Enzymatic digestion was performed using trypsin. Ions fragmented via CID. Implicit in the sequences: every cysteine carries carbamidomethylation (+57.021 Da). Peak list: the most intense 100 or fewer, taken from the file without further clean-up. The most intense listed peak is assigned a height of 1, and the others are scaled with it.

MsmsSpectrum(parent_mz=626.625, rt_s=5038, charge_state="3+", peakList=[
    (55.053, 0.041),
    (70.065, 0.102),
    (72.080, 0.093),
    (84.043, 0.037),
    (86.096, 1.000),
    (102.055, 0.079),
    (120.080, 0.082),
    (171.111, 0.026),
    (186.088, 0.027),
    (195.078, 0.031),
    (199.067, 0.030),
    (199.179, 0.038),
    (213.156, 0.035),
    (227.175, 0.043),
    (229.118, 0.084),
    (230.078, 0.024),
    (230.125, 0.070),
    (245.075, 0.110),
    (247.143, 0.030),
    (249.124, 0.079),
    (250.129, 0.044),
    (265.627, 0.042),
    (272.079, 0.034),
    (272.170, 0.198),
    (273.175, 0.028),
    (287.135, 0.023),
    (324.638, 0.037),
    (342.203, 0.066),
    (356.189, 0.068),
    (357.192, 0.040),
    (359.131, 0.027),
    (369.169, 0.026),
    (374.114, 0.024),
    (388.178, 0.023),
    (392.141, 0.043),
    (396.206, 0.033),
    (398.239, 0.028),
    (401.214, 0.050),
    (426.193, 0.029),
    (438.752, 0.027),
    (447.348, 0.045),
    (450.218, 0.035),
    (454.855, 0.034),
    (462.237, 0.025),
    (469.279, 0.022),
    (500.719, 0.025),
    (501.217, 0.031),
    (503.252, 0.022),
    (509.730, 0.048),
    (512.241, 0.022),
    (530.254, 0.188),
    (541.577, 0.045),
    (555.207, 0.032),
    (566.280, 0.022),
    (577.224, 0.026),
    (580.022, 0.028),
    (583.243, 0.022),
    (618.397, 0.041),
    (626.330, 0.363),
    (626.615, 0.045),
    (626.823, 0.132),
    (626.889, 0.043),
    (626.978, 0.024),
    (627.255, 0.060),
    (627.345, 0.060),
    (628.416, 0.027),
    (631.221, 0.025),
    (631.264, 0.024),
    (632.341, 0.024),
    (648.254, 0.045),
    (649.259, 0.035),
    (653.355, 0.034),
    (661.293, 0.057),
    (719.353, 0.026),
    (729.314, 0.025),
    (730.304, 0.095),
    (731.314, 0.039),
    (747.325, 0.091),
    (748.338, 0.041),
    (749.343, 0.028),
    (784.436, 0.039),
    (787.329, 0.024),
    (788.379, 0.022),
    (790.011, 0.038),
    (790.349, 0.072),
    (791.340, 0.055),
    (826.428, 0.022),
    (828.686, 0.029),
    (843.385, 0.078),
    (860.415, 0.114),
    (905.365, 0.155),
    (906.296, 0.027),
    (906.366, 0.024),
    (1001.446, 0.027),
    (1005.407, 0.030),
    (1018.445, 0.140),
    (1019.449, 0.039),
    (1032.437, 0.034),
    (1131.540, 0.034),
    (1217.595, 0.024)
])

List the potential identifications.
FEDNAAVIIDEMEEPR
Confidence in the match: near certain, 99%
Close rivals: none found

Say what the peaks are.
272.17 y2; 401.21 y3; 530.25 y4; 265.63 y4^2; 661.29 y5; 790.35 y6; 905.37 y7; 1018.45 y8; 509.73 y8^2; 1131.54 y9; 566.28 y9^2; 392.14 b3; 577.22 b5; 648.25 b6; 747.33 b7; 860.42 b8; 512.24 y4-H2O; 500.72 y8-H2O^2; 501.22 y8-NH3^2; 729.31 b7-H2O; 730.30 b7-NH3; 843.39 b8-NH3; 249.12 a2; 171.11 int. AV; 186.09 int. NA; 199.18 int. II-CO; 227.18 int. II; 229.12 int. ID; 230.08 int. DN; 245.08 int. ED; 342.20 int. IID; 356.19 int. NAAV; 70.07 imm(P); 72.08 imm(V); 84.04 imm(E-H2O); 86.10 imm(L/I); 102.06 imm(E); 120.08 imm(F); 273.18 y2 isotope; 649.26 b6 isotope; 731.31 b7-NH3 isotope; 906.37 y7 isotope; 1019.45 y8 isotope

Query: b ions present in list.
b3, b5, b6, b7 and b8.

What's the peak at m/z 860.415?
Ion b8 is the peak at m/z 860.415: the first 8 residues (FEDNAAVI), charge 1+.

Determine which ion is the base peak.
The peak at m/z 86.096 comes from imm(L/I), that is, the immonium ion of leucine or isoleucine.

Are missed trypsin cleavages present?
No missed cleavages.